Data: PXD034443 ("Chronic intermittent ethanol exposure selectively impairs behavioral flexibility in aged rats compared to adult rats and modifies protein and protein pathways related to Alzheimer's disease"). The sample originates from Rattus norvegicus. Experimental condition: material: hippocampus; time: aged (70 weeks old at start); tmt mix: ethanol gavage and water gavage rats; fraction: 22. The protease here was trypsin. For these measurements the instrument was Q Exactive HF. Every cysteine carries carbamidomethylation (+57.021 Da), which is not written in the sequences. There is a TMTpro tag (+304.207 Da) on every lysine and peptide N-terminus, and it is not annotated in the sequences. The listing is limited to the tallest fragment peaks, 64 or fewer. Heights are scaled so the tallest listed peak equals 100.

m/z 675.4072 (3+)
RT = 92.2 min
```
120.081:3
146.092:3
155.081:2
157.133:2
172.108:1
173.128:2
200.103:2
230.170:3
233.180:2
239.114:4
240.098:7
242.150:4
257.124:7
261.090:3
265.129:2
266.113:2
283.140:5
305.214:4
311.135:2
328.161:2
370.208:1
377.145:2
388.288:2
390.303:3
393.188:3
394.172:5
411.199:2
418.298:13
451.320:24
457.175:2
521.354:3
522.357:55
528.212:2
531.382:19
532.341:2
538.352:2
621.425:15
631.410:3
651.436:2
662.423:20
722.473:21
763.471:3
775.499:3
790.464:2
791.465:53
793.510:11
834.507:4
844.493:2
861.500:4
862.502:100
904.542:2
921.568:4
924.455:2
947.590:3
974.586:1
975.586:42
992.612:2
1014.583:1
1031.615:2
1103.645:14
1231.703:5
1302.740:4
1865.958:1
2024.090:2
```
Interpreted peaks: y1 +K = 451.320 | y2 +A = 522.357 | y3 +V = 621.425 | y4 +T = 722.473 | y5 +A = 793.510 | y6 +Q = 921.568 | b1 +I = 418.298 | b2 +I = 531.382 | b3 +M = 662.423 | b4 +E = 791.465 | b5 +A = 862.502 | b6 +I = 975.586 | b7 +Q = 1103.645 | b8 +Q = 1231.703 | b9 +A = 1302.740 | y5-18 = 775.499 | y6-17 = 904.542 | y7-18 = 1031.615 | b5-18 = 844.493 | a1 = 390.303 | a4 = 763.471 | a5 = 834.507 | a6 = 947.590 | int(QA-28) = 172.108 | int(QA) = 200.103 | int(IQ) = 242.150 | int(QQ) = 257.124 | int(ME) = 261.090 | int(QQA) = 328.161 | int(IQQ) = 370.208 | tag ion = 305.214
Candidates, best first:
- IIMEAIQQATVAK - 99%
Molecular formula: C78[13C]14H160N18[15N]4O25S; Calculated monoisotopic mass: 2023.1997 Da; Matched intensity: 85%; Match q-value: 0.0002; Protein: Polyribonucleotide nucleotidyltransferase 1, mitochondrial (Pnpt1, G3V6G7); Residues: 570-582; Taxon: Rattus norvegicus